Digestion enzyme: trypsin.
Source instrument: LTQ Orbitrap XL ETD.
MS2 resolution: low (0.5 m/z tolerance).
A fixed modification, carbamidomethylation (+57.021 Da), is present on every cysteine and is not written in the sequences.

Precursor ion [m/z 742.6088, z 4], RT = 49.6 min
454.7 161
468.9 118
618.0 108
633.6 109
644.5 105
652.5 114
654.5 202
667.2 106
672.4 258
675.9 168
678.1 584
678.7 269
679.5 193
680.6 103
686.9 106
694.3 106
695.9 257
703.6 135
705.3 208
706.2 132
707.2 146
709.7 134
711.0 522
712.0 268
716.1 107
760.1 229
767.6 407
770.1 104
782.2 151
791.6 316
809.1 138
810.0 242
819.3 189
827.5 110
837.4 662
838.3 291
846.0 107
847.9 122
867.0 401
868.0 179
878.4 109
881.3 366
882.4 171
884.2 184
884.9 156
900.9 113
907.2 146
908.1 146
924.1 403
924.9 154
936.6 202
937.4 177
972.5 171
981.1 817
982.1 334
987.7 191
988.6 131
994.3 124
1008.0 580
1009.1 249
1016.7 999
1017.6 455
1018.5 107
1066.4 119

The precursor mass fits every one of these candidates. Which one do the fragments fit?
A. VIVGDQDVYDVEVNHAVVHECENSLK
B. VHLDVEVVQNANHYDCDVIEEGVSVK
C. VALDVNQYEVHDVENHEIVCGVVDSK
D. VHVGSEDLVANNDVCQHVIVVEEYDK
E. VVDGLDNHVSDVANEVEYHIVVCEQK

Which one? D, VHVGSEDLVANNDVCQHVIVVEEYDK. Per candidate, the matched b and y ions number 3 for A, 8 for B, 1 for C, 23 for D and 5 for E.

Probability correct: 99%
Peak assignments: 468.9 = b(9)(2+) | 675.9 = b(13)(2+) | 678.1 = y(17)(3+) | 711.0 = y(18)(3+) | 782.2 = y(6) | 837.4 = b(8) | 838.3 = b(8) M+1 | 867.0 = y(14)(2+) | 881.3 = y(7) | 882.4 = y(7) M+1 | 924.1 = y(15)(2+) | 936.6 = b(9) | 981.1 = y(16)(2+) | 987.7 = b(18)(2+) | 1016.7 = y(17)(2+)